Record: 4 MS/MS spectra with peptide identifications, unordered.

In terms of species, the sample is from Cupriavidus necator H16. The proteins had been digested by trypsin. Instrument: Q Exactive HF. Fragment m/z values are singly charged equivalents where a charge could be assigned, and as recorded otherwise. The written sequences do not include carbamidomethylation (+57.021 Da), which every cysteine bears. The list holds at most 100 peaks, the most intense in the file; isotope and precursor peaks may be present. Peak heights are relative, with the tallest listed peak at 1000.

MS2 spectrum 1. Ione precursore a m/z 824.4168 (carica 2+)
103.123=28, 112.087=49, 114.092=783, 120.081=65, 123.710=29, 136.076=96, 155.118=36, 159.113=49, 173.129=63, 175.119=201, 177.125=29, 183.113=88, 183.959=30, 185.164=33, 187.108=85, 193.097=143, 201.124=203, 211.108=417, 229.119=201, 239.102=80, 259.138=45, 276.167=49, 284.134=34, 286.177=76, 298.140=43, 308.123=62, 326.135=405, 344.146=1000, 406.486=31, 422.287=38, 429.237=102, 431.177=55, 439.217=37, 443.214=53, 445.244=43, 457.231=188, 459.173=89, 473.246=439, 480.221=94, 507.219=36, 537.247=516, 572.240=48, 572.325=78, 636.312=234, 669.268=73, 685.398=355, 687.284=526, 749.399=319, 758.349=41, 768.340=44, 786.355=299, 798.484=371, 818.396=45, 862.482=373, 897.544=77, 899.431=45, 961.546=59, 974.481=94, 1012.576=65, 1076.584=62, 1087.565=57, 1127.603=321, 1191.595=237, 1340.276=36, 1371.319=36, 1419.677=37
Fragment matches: 175.119 -> y1 +R, 276.167 -> y2 +T, 480.221 -> y4 +GM(ox), 537.247 -> y5 +G, 636.312 -> y6 +V, 749.399 -> y7 +L, 862.482 -> y8 +I, 961.546 -> y9 +V, 1076.584 -> y10 +D, 1191.595 -> y11 +D, 229.119 -> b2 +(ac)-VS, 344.146 -> b3 +D, 457.231 -> b4 +I, 687.284 -> b6 +DD, 786.355 -> b7 +V, 899.431 -> b8 +I, 259.138 -> y2-17, 473.246 -> y5-64, 685.398 -> y7-64, 798.484 -> y8-64, 1012.576 -> y10-64, 1127.603 -> y11-64, 211.108 -> b2-18, 326.135 -> b3-18, 439.217 -> b4-18, 669.268 -> b6-18, 768.340 -> b7-18, 114.092 -> a1, 201.124 -> a2, 429.237 -> a4, 431.177 -> int(SDID), 443.214 -> int(IDDV), 459.173 -> int(DIDD), 112.087 -> immonium R-17
Best hit: (ac)-VSDIDDVILVGGM(ox)TR 90%
Share of listed intensity explained: 82%; Protein's organism: Cupriavidus necator

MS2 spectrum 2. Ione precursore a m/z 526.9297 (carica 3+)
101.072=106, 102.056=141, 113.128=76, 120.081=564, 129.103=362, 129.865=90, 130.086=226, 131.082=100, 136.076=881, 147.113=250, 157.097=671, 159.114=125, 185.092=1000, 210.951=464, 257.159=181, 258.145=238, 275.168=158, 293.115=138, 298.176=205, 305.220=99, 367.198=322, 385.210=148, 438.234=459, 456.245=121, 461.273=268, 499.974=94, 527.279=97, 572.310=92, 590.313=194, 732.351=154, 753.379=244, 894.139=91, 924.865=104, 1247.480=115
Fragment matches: 147.113 -> y1 +K, 275.168 -> y2 +Q, 461.273 -> y4 +SV, 590.313 -> y5 +E, 753.379 -> y6 +Y, 185.092 -> b2 +(+26)-SA, 298.176 -> b3 +I, 385.210 -> b4 +S, 456.245 -> b5 +A, 129.103 -> y1-18, 130.086 -> y1-17, 257.159 -> y2-18, 258.145 -> y2-17, 572.310 -> y5-18, 367.198 -> b4-18, 438.234 -> b5-18, 157.097 -> a2, 293.115 -> int(YE), 101.072 -> immonium Q, 102.056 -> immonium E, 136.076 -> immonium Y
Best hit: (+26)-SAISAANNAYESVQK 90%
Share of listed intensity explained: 75%; Protein's organism: Cupriavidus necator

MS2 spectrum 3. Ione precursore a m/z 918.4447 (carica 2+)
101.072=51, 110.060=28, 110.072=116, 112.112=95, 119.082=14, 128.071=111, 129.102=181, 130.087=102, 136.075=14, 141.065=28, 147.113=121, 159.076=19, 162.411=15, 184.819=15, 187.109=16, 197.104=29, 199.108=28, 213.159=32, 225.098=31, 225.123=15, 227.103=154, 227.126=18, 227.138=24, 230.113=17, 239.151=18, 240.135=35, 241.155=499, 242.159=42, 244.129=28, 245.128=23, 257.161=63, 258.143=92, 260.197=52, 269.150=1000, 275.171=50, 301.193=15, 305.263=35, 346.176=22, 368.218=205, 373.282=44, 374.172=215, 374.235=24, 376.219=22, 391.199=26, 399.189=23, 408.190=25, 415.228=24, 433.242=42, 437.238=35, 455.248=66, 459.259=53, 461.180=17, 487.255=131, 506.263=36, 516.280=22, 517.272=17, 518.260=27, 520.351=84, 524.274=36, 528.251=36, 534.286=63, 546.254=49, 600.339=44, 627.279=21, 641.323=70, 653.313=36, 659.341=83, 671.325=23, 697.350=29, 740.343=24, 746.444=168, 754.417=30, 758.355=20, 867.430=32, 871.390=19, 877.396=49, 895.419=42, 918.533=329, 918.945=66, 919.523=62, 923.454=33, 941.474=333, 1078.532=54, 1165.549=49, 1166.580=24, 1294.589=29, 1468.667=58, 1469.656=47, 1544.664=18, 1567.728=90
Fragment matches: 147.113 -> y1 +K, 275.171 -> y2 +Q, 376.219 -> y3 +T, 433.242 -> y4 +G, 534.286 -> y5 +T, 697.350 -> y6 +Y, 941.474 -> y8 +PF, 1078.532 -> y9 +H, 1165.549 -> y10 +S, 1294.589 -> y11 +E, 1468.667 -> y13 +SS, 1567.728 -> y14 +V, 269.150 -> b2 +(+26)-IE, 368.218 -> b3 +V, 455.248 -> b4 +S, 671.325 -> b6 +SE, 758.355 -> b7 +S, 895.419 -> b8 +H, 129.102 -> y1-18, 130.087 -> y1-17, 257.161 -> y2-18, 258.143 -> y2-17, 415.228 -> y4-18, 516.280 -> y5-18, 923.454 -> y8-18, 437.238 -> b4-18, 524.274 -> b5-18, 653.313 -> b6-18, 740.343 -> b7-18, 877.396 -> b8-18, 112.112 -> a1, 241.155 -> a2, 141.065 -> int(TG-18), 159.076 -> int(TG), 187.109 -> int(VS), 197.104 -> int(SH-28), 225.098 -> int(SH), 230.113 -> int(TQ), 245.128 -> int(PF), 408.190 -> int(PFY), 101.072 -> immonium Q, 110.072 -> immonium H, 136.075 -> immonium Y, 242.159 -> a2 isotope
Best hit: (+26)-IEVSSESHPFYTGTQK 90%
Share of listed intensity explained: 62%; Protein's organism: Cupriavidus necator

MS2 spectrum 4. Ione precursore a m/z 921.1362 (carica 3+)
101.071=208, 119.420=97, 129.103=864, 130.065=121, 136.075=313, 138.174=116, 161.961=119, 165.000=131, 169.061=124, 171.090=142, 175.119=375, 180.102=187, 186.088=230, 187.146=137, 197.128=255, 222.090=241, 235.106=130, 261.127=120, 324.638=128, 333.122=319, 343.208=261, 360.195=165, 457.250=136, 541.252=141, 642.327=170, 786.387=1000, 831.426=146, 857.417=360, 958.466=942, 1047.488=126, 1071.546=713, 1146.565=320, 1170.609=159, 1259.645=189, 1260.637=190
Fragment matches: 175.119 -> y1 +R, 343.208 -> y3 +PA, 457.250 -> y4 +N, 642.327 -> y6 +GQ, 786.387 -> y8 +GS, 857.417 -> y9 +A, 958.466 -> y10 +T, 1071.546 -> y11 +L, 1170.609 -> y12 +V, 831.426 -> b8, 1047.488 -> b10 +SE, 1146.565 -> b11 +V, 1259.645 -> b12 +I, 101.071 -> a2, 261.127 -> int(IM(ox)), 333.122 -> int(M(ox)GQ), 360.195 -> int(VIM(ox))
Best hit: AGVKPEQVSEVIM(ox)GQVLTAGSGQNPAR with a sodium ion in place of a proton (+21.982 Da) (unlocalised) 90%
Protein's organism: Cupriavidus necator